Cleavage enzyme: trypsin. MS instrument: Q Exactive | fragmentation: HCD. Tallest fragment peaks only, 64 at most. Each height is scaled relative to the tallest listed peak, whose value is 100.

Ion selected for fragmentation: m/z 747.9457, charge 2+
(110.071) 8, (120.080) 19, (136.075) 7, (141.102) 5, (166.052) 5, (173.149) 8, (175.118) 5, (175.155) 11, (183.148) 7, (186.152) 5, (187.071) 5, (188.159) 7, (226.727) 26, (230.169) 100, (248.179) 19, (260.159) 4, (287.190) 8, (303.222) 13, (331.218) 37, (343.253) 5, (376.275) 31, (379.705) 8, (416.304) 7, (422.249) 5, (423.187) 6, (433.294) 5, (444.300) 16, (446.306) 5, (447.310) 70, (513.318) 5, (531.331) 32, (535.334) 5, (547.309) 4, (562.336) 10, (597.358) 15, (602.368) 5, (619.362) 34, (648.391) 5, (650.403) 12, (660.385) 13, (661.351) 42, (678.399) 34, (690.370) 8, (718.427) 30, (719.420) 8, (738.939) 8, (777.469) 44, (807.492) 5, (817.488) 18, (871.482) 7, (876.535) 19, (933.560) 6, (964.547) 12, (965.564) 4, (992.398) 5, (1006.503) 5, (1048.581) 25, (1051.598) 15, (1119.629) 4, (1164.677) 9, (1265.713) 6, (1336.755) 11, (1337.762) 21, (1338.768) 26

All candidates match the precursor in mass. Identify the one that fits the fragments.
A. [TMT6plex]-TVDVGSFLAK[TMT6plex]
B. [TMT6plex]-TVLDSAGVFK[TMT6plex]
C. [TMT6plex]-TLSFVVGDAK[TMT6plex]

C. Matched b and y ions by option: 6 for A, 4 for B and 17 for C.

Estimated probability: 99%
Fragment annotation: 120.080 is imm F | 187.071 is internal DA | 230.169 is tag ion | 303.222 is a1 | 331.218 is b1 | 376.275 is y1 | 416.304 is a2 | 444.300 is b2 | 447.310 is y2 | 513.318 is b3-H2O | 531.331 is b3 | 562.336 is y3 | 619.362 is y4 | 650.403 is a4 | 660.385 is b4-H2O | 678.399 is b4 | 718.427 is y5 | 719.420 is y5 isotope | 738.939 is parent-H2O++ | 777.469 is b5 | 817.488 is y6 | 876.535 is b6 | 933.560 is b7 | 1048.581 is b8 | 1051.598 is y8 | 1119.629 is b9 | 1164.677 is y9